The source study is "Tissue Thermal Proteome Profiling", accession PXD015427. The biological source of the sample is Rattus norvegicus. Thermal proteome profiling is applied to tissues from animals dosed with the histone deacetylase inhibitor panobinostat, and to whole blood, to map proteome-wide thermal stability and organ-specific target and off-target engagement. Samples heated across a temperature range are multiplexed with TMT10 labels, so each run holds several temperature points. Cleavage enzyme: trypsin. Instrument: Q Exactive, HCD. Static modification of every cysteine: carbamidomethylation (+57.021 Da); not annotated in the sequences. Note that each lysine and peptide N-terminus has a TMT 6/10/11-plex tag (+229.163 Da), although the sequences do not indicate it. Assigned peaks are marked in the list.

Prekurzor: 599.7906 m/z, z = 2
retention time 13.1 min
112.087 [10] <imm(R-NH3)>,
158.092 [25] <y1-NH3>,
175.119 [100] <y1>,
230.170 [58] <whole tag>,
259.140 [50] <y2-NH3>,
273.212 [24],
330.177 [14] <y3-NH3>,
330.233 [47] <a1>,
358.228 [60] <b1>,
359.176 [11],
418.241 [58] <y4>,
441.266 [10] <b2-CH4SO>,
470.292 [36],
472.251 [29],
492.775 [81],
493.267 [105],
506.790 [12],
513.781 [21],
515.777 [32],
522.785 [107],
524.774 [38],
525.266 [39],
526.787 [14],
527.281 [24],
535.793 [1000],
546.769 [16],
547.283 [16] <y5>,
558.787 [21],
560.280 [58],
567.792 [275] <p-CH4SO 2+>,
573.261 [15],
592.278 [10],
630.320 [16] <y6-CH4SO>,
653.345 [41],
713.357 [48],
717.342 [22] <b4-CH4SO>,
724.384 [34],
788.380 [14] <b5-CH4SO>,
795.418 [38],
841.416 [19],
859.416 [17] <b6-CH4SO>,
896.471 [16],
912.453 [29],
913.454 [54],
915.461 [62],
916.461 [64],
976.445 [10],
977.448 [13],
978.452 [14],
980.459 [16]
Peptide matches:
1. QM(+15.99)M(+15.99)EAATR (fairly high)
Mods: oxidation on M2 and oxidation on M3 | Formula: C44[13C]4H84N13[15N]O17S2 | Calculated mass: 1197.5685 Da | Mass error: -1.5 ppm | Share of listed intensity explained: 27% | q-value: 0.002 | Protein match: U4/U6 small nuclear ribonucleoprotein Prp3 (Prpf3, A0A8I6GK69) | Location: 144-151 | Protein's organism: Rattus norvegicus | Neutral mass: 1197.567 Da | Order not fixed by the main ion series: A5-T7